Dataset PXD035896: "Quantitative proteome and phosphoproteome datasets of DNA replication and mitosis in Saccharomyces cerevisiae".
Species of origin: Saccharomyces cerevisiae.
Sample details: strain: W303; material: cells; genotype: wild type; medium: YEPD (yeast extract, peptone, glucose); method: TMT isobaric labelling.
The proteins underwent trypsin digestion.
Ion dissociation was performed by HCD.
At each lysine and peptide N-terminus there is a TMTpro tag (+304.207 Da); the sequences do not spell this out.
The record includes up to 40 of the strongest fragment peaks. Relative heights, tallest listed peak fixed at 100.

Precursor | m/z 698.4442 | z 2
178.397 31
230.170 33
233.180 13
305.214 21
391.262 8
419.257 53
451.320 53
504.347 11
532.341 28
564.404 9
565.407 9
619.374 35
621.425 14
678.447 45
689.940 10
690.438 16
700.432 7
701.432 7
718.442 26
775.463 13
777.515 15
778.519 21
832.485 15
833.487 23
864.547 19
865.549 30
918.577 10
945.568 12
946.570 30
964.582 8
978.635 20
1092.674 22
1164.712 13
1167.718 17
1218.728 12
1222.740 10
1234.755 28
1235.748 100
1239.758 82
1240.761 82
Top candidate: NLSVGGLK
Estimated confidence: 0.99
Protein: Protein THO1 (THO1, P40040) | Residues: 20-27 | Precursor neutral mass: 1394.874 Da
Peak identities: 451.320 y1, 419.257 b1, 678.447 y4, 619.374 b3, 532.341 b2, 718.442 b4, 305.214 tag ion, 864.547 y6, 832.485 b6, 777.515 y5, 621.425 y3, 775.463 b5, 945.568 b7, 504.347 a2, 564.404 y2, 391.262 a1, 700.432 b4-H2O